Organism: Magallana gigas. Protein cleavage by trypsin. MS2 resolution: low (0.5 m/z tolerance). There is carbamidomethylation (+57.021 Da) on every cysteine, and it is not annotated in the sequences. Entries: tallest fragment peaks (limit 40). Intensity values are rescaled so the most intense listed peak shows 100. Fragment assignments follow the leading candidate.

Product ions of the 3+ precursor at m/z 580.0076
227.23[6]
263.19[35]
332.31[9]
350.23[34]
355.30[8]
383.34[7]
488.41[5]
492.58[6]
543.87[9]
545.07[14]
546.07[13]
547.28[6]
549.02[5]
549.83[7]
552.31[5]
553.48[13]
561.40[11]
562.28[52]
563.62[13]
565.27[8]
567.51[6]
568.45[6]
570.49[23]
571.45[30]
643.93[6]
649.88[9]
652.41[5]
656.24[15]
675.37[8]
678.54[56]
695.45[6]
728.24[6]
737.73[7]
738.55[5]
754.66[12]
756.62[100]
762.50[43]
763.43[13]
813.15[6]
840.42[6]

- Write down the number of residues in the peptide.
  17 residues in total.

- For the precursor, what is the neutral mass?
  The neutral mass is 1737.001 Da, from (m/z − 1.00728) × 3.

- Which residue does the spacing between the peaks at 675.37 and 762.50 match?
  The two peaks differ by 87.13; this matches serine (S), residue mass 87.03.

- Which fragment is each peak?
  675.37  y6
762.50  y7
649.88  y12++
678.54  y13++
728.24  y14++
756.62  y15++
813.15  y16++
227.23  b2
383.34  b4
763.43  y7 isotope

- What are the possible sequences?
  LLGVGVKPIVSEGDVQK, probability 99%